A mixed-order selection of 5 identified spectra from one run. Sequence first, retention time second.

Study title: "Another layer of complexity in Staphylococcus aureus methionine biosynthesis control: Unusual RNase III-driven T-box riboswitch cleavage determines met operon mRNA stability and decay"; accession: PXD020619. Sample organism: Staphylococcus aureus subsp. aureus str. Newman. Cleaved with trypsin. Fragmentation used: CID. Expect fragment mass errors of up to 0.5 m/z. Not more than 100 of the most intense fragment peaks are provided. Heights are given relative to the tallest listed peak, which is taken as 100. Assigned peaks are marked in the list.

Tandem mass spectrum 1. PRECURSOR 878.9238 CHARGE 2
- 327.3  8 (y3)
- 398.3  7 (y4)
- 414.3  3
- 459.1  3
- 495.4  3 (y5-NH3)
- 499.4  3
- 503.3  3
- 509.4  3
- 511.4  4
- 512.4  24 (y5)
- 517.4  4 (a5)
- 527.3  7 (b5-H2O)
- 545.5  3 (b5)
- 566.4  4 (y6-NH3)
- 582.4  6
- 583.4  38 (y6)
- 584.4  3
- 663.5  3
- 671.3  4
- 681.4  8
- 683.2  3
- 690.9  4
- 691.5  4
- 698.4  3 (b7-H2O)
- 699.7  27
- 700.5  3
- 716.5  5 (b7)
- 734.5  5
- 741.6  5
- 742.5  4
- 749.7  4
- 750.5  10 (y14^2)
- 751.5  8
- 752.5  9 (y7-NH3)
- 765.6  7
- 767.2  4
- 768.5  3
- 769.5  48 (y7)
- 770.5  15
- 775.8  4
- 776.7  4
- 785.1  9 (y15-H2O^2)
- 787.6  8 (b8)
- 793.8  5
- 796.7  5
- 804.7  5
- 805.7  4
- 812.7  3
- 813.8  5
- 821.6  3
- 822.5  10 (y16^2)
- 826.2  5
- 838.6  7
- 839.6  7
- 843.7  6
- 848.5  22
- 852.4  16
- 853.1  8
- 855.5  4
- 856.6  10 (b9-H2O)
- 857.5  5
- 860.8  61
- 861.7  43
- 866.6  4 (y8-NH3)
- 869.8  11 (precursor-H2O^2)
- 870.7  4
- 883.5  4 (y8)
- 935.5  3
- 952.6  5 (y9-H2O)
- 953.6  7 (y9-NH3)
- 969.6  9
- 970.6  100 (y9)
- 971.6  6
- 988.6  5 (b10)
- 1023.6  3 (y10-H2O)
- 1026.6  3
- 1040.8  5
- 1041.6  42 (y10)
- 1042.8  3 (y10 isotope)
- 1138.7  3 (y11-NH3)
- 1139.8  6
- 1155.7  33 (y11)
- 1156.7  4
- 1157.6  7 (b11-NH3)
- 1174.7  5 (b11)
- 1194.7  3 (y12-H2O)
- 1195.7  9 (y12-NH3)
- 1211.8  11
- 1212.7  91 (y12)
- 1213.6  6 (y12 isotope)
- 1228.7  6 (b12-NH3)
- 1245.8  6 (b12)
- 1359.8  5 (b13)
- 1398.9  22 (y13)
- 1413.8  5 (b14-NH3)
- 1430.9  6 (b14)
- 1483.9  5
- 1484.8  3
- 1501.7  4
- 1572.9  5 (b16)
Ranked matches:
1. IGSTWGNASNWANAAAR(+10), probability 99%
tR = 84.4 min

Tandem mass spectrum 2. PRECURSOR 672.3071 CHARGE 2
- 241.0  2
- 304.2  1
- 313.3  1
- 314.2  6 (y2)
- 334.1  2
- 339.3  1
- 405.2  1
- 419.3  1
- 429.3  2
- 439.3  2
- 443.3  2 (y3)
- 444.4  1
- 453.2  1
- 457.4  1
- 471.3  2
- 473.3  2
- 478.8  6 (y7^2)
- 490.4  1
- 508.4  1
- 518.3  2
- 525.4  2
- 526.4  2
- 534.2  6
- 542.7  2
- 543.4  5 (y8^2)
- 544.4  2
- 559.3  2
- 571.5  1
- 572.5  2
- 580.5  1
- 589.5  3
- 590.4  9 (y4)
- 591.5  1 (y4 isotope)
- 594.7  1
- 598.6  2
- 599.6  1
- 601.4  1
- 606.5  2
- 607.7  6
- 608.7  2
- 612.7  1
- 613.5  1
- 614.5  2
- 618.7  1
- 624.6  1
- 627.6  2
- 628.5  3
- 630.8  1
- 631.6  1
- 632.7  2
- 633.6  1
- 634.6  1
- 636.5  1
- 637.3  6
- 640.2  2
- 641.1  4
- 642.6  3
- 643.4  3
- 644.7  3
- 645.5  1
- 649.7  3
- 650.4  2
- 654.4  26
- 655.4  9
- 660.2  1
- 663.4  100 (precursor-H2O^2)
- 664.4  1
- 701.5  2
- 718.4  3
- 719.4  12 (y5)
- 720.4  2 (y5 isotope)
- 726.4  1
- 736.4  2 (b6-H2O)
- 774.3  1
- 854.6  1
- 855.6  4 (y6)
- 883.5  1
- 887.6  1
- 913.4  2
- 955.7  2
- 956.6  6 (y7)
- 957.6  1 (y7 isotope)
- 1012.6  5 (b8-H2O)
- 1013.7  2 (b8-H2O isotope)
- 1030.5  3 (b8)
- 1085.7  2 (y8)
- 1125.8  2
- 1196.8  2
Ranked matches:
1. EEETK(+8)EFEER(+10), probability 99%
tR = 36.1 min

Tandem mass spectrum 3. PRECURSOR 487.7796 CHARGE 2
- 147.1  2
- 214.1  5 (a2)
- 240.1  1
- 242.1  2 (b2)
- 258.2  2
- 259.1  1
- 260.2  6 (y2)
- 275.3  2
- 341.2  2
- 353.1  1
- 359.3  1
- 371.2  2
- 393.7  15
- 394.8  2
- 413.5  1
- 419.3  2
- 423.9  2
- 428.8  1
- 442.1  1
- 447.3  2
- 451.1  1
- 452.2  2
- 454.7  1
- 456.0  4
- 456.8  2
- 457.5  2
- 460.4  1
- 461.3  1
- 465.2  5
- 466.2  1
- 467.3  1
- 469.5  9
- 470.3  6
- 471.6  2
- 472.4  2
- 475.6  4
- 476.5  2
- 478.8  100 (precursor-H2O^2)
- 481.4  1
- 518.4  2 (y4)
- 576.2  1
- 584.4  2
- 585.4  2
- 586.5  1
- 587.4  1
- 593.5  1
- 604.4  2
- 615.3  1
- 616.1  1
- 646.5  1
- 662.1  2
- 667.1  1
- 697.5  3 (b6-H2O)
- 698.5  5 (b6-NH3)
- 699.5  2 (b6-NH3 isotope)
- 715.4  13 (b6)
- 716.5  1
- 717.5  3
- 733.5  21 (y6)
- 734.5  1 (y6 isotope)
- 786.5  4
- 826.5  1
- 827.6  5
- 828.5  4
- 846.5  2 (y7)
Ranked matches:
1. (cam)-ALSKEEIK, probability 85%
tR = 23.6 min

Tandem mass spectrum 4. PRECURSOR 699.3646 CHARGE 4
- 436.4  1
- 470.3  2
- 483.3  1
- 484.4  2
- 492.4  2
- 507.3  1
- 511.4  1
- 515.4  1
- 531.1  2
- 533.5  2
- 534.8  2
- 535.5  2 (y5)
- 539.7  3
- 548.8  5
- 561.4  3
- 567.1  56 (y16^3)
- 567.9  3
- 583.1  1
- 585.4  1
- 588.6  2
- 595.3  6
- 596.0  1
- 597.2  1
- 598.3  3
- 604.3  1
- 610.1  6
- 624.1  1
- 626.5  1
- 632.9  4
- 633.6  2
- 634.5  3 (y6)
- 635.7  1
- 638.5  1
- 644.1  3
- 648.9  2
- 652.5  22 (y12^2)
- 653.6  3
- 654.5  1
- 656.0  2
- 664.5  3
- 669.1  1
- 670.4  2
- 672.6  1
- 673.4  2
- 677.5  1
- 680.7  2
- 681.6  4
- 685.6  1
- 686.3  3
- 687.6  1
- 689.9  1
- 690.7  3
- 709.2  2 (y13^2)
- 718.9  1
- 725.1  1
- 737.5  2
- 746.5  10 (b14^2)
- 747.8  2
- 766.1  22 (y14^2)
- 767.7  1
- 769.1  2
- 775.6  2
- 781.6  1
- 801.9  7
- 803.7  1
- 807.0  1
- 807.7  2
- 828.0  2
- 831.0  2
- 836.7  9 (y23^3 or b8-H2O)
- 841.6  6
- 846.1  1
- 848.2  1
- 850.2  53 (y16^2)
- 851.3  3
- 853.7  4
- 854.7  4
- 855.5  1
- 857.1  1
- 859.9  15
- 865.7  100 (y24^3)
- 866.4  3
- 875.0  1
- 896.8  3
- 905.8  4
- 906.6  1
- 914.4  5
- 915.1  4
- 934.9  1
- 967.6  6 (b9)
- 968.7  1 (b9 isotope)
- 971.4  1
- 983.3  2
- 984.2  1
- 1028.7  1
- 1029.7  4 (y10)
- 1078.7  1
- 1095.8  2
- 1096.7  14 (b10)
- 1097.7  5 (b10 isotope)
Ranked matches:
1. SLSSDDK(+8)IIEPANINC(cam)PGQIVVSGHK(+8), probability 99%
tR = 81.5 min

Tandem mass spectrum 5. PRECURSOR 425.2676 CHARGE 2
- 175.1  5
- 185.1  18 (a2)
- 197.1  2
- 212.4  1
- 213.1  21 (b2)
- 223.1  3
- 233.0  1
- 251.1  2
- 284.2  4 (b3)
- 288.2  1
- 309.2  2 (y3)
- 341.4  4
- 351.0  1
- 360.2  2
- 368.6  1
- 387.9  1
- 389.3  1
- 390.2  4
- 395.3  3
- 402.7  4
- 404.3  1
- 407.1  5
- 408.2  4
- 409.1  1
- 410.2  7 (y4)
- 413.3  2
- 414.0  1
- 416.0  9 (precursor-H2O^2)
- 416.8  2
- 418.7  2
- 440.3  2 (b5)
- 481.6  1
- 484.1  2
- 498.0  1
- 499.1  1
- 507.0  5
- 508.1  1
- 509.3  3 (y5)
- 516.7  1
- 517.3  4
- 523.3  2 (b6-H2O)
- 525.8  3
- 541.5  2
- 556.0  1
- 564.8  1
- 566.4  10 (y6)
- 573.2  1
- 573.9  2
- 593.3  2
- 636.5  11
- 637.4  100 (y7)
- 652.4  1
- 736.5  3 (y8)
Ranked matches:
1. IVAGVTPGK(+8), probability 99%
tR = 33.3 min